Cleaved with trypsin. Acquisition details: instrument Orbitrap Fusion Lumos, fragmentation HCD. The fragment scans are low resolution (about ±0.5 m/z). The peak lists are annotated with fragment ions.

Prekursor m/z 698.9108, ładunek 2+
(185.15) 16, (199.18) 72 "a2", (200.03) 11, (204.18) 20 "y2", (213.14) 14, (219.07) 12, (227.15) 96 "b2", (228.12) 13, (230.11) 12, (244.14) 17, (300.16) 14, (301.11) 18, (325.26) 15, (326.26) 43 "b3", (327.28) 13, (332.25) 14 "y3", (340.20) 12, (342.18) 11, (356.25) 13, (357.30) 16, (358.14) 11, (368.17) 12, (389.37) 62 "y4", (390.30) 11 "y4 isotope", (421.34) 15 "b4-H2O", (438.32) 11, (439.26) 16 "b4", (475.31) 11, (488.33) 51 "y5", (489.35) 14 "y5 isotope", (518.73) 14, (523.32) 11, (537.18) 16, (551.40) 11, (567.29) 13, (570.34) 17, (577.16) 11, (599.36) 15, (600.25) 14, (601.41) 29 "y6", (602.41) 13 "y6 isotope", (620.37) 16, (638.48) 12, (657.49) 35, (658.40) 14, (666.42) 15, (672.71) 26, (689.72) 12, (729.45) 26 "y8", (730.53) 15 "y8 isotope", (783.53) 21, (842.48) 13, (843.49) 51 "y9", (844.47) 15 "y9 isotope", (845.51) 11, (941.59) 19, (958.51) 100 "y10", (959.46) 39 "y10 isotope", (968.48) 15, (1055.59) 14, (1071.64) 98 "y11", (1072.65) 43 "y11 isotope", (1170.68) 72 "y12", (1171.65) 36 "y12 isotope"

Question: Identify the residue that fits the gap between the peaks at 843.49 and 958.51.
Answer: The gap amounts to 115.02; the matching residue is aspartate (D) at residue mass 115.03.

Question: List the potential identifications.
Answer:
  ILVLDNGAIVGQGK: confident

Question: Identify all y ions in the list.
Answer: y2, y3, y4, y5, y6, y8, y9, y10, y11 and y12.